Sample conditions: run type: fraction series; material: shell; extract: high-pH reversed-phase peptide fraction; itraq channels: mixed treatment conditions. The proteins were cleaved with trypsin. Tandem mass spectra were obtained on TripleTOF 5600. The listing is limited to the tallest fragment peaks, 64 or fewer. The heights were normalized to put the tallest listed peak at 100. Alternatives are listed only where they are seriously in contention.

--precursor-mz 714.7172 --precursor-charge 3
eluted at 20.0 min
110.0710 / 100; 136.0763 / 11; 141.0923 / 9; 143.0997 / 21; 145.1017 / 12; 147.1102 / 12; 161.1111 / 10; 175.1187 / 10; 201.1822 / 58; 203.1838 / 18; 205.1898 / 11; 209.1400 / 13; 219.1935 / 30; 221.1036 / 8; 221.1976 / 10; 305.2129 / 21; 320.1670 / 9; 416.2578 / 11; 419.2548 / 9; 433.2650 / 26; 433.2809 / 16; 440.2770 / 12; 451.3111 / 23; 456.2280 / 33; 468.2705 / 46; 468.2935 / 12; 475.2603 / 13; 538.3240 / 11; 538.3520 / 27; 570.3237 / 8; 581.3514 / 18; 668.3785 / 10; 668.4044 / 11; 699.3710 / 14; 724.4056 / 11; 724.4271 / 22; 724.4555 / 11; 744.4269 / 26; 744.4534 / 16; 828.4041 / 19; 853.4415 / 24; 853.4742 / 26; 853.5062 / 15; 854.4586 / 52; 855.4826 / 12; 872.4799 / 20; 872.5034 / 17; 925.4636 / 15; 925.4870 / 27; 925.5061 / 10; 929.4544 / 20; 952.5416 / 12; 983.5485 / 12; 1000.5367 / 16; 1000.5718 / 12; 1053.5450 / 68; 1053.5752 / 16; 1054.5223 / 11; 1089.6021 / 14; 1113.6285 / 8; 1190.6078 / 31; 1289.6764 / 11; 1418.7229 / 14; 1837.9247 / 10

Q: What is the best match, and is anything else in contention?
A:
1) [+304.2054]-YLSGEAQHVEWSK[+304.2054] [99%]

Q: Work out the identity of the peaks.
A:
H immonium	110.0710
Y immonium	136.0763
intact tag	305.2129
a1	440.2770
y1	451.3111
b1	468.2705
y2	538.3520
b2	581.3514
b3	668.4044
y3	724.4271
y4	853.4742
b5	854.4586
b6	925.4870
y5	952.5416
b7	1053.5450
y6	1089.6021
b8	1190.6078
b9	1289.6764
b10	1418.7229

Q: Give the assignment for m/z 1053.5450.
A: You are looking at b7 at m/z 1053.5450, which corresponds to the first 7 residues (YLSGEAQ), charge 1+.

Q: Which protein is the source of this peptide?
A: UTP--glucose-1-phosphate uridylyltransferase (Ahy_A03g011249, A0A445DQ58), residues 42 to 54; it is shared, with other genes numbering 1.

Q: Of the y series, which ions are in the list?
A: y1, y2, y3, y4, y5 and y6.

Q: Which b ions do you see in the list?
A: b1, b2, b3, b5, b6, b7, b8, b9 and b10.